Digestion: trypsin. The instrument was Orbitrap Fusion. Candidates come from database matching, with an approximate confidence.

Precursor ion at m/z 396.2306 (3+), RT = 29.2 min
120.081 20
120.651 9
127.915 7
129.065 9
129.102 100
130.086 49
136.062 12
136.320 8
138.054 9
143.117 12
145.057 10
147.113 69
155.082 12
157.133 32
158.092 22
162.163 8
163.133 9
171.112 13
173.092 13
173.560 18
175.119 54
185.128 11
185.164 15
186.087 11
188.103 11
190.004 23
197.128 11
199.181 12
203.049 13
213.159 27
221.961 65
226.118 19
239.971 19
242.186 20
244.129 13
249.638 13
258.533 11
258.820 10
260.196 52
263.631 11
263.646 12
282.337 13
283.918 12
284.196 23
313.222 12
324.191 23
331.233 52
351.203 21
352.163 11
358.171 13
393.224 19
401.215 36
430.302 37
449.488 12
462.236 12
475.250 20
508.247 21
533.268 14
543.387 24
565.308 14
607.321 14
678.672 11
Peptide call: DKNTGQLVALK (0.99)
PTMs: none | Calculated monoisotopic mass: 1185.6717 Da | Precursor mass error: -1.5 ppm | Explained intensity: 40% | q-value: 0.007 | Precursor neutral mass: 1185.670 Da | Order not shown by the fragments: D1-K2, T4-Q6
Matched peaks:
* 129.102 = y1-18
* 147.113 = y1
* 331.233 = y3
* 260.196 = y2
* 130.086 = y1-17
* 430.302 = y4
* 401.215 = int. KNTG
* 543.387 = y5
* 284.196 = int. LVA
* 242.186 = y2-18
* 226.118 = b2-18
* 358.171 = b3
* 244.129 = b2
* 313.222 = y3-18